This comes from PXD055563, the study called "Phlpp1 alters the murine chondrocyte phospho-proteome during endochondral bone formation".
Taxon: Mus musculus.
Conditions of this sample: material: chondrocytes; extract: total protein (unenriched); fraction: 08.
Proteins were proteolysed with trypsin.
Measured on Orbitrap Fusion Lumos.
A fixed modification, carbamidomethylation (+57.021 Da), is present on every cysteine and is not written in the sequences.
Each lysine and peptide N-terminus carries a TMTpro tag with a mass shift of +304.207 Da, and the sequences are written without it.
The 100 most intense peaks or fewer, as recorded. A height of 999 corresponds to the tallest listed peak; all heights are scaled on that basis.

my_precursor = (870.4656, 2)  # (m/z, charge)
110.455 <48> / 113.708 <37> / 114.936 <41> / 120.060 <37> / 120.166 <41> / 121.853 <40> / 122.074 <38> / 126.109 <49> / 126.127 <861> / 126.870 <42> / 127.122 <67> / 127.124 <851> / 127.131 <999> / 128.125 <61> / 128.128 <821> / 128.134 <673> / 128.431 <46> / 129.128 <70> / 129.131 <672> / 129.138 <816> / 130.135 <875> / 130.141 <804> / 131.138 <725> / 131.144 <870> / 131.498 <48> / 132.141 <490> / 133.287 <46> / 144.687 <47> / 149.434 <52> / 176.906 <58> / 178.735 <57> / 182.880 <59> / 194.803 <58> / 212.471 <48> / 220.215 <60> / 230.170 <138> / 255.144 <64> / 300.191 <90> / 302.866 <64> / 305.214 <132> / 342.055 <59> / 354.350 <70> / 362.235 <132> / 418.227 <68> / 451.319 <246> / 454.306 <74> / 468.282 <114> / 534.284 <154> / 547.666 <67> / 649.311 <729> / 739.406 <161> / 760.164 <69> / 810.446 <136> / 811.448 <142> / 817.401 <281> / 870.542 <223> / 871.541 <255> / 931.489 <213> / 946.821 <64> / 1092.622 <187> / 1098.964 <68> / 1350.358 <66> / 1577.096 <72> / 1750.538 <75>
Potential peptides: {"GGDDPAIACQK": 0.99}
Theoretical neutral mass: 1738.9169 Da | Precursor error: -0.2 ppm | Matched intensity: 79% | Bonds covered: 7 of 10 | Protein match: N(4)-(beta-N-acetylglucosaminyl)-L-asparaginase (Aga, Q64191) | Location: 278-288 | Order taken from the database: G2-D3, P5-A6, C9-Q10
Ion assignments:
y1	451.319
y3	739.406
y4	810.446
b1	362.235
b3	534.284
b4	649.311
b6	817.401
cleaved tag	305.214
tag reporter	126.127
tag reporter	127.122
tag reporter	127.124
tag reporter	127.131
tag reporter	128.125
tag reporter	128.128
tag reporter	128.134
tag reporter	129.128
tag reporter	129.131
tag reporter	129.138
tag reporter	130.135
tag reporter	130.141
tag reporter	131.138
tag reporter	131.144
tag reporter	132.141
y4 isotope	811.448